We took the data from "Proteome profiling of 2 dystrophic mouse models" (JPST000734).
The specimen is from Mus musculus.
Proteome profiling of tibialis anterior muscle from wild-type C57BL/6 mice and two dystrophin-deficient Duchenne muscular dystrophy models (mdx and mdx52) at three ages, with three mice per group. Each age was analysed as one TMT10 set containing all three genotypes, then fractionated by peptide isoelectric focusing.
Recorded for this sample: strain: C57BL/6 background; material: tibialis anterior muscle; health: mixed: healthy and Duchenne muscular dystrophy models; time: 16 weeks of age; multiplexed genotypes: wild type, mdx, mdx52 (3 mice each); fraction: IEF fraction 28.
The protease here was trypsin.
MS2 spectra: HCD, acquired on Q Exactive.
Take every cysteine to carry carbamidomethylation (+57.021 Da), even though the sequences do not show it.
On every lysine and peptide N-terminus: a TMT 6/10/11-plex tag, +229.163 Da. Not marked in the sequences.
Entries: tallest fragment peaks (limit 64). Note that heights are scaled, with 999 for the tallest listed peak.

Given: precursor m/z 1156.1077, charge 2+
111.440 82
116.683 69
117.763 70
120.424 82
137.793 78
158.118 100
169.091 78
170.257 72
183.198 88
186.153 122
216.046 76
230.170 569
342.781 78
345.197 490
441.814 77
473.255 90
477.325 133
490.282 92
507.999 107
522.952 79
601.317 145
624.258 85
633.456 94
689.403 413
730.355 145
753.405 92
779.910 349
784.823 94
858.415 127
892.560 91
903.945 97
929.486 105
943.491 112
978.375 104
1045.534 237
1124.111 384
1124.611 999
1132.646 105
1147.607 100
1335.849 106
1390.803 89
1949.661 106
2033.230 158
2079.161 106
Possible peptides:
#1 DQQEQVKEDM(ox)ETK - almost certain, 99%
Formula: C88[13C]12H166N21[15N]3O35S
Monoisotopic mass: 2310.1982 Da
Mass error: +1.2 ppm
Share of listed intensity explained: 57%
Neutral mass: 2310.201 Da
Order taken from the database: V6-D9, M10-E11, T12-K13
Ion assignments:
111.440 82 ?
116.683 69 ?
117.763 70 ?
120.424 82 ?
137.793 78 ?
158.118 100 ?
169.091 78 ?
170.257 72 ?
183.198 88 ?
186.153 122 ?
216.046 76 ?
230.170 569 intact tag
342.781 78 ?
345.197 490 b1
441.814 77 ?
473.255 90 b2
477.325 133 y2
490.282 92 ?
507.999 107 ?
522.952 79 ?
601.317 145 b3
624.258 85 ?
633.456 94 ?
689.403 413 y4-CH4SO
730.355 145 b4
753.405 92 y4
779.910 349 b9++
784.823 94 ?
858.415 127 b5
892.560 91 ?
903.945 97 ?
929.486 105 ?
943.491 112 ?
978.375 104 ?
1045.534 237 ?
1124.111 384 precursor-CH4SO++
1124.611 999 precursor-CH4SO++ iso1
1132.646 105 ?
1147.607 100 precursor-NH3++
1335.849 106 ?
1390.803 89 ?
1949.661 106 ?
2033.230 158 ?
2079.161 106 ?